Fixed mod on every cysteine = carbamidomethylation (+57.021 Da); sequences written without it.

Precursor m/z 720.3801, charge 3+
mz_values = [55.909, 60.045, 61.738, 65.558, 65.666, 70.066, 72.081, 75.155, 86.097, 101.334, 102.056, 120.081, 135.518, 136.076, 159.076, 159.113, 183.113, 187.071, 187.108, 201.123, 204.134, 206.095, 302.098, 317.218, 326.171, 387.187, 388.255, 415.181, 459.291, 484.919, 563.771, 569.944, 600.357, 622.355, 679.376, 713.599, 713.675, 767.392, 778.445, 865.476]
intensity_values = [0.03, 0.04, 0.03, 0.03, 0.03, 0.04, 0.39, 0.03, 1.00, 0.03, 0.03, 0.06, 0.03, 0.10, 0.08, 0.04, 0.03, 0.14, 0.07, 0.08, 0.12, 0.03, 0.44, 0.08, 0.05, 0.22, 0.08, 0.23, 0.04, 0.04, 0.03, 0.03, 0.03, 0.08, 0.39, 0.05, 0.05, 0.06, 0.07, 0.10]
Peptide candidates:
#1 GEDLPLDELGAALSVGYAALGK (confidence 99%)
Precursor mass error: +1.3 ppm
Intensity explained: 87%
Bonds covered: 11 of 21
Protein's organism: Cryptococcus neoformans
Neutral mass: 2158.118 Da
Order taken from the database: G1-E2, P5-L13, G21-K22
Annotation: imm S at 60.045, imm P at 70.066, imm V at 72.081, imm L/I at 86.097, imm E at 102.056, imm Y at 136.076, a2 at 159.076, y3 2+ at 159.113, internal-LS-H2O at 183.113, b2 at 187.071, y2-NH3 at 187.108, internal-LS at 201.123, y2 at 204.134, b3 at 302.098, y3 at 317.218, internal-DLP at 326.171, a4 at 387.187, y4 at 388.255, b4 at 415.181, y5 at 459.291, y6 at 622.355, y7 at 679.376, y8 at 778.445, y9 at 865.476

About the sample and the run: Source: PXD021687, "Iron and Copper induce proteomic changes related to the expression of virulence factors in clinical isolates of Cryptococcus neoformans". Sample organism: Cryptococcus neoformans VNI. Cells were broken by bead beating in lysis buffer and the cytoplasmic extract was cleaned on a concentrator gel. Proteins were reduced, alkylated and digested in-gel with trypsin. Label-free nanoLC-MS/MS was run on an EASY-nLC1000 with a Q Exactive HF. The digest was prepared with trypsin. These spectra were measured on Q Exactive HF.